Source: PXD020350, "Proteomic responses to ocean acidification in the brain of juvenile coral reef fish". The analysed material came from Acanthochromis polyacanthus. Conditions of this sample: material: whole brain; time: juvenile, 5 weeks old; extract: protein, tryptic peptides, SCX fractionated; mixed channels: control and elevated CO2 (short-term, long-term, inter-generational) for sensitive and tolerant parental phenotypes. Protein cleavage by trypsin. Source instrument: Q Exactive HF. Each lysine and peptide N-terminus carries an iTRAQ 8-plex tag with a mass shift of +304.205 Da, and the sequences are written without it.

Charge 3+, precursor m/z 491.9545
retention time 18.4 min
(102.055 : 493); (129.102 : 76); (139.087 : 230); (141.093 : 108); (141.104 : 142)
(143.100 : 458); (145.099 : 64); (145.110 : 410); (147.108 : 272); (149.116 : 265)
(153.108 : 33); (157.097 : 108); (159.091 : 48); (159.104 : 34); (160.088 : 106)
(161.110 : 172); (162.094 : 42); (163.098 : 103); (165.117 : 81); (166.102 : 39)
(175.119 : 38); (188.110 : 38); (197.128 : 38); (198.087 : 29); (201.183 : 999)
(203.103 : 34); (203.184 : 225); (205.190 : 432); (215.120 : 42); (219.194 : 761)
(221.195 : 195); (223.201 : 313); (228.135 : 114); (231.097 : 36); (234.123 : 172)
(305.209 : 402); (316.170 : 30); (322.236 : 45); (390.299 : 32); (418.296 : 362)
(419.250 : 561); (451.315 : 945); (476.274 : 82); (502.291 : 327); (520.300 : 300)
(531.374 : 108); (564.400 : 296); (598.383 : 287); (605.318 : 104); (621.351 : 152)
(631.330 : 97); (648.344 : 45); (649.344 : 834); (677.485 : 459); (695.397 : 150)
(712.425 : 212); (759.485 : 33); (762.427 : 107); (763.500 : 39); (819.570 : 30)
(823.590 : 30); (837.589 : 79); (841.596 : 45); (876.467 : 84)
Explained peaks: E immonium = 102.055, whole tag = 305.209, b1 = 419.250, y1 = 451.315, b2-H2O = 502.291, b2 = 520.300, y2 = 598.383, a3 = 621.351, b3-H2O = 631.330, b3 = 649.344, y3-NH3 = 695.397, y3 = 712.425, b4 = 762.427, b5 = 876.467
Possible peptides:
- NTEINFK, probability 99%
Modifications: only the fixed ones; Error: -2.2 ppm; Backbone bonds with an ion: 6 of 6; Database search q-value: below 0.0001; Observed mass: 1472.842 Da; Residues the ladder does not order: none